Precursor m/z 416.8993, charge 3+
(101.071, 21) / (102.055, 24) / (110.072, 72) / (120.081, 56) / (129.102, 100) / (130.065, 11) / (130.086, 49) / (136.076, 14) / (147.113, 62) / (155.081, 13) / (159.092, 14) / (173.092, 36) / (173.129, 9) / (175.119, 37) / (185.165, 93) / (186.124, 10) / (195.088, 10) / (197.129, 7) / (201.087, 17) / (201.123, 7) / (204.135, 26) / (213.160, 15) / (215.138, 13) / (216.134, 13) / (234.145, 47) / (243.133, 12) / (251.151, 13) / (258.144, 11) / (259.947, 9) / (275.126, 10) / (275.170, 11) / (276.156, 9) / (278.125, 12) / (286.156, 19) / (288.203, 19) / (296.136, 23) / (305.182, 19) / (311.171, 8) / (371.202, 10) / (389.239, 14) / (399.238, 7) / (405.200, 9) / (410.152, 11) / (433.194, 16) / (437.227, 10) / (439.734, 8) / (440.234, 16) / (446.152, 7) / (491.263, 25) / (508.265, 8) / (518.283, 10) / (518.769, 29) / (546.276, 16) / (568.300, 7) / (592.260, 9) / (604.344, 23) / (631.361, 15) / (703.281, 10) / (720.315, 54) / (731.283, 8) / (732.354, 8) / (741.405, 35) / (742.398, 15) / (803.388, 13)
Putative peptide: LVTGHHLWASK, very high
PTMs: none
Calculated monoisotopic mass: 1247.6775 Da
Share of listed intensity explained: 52%
From protein: CDK5 regulatory subunit-associated protein 2 (CDK5RAP2, Q96SN8)
Residues: 1712-1722
Protein's organism: Homo sapiens
Observed mass: 1247.676 Da
Residues the ladder does not order: T3-G4
Fragment annotation: {"110.072": "H immonium", "129.102": "y(1)-H2O", "130.086": "y(1)-NH3", "147.113": "y(1)", "159.092": "W immonium", "185.165": "a(2)", "213.160": "b(2)", "216.134": "y(2)-H2O", "234.145": "y(2)", "258.144": "int. VTG", "278.125": "int. TGH-H2O", "296.136": "int. TGH", "305.182": "y(3)", "371.202": "y(6)++", "433.194": "int. TGHH", "437.227": "int. HLW", "439.734": "y(7)++", "491.263": "y(4)", "508.265": "int. HLWA", "518.769": "y(9)++", "568.300": "y(10)++", "604.344": "y(5)", "741.405": "y(6)"}

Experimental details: This one is from Homo sapiens. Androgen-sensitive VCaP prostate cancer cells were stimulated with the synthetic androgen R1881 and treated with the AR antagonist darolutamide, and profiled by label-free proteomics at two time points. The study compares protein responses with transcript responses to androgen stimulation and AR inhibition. Experimental condition: strain: VCaP; material: prostate cancer cell line. Protease for the digest: trypsin. Recorded with HCD fragmentation (instrument: Q Exactive Plus).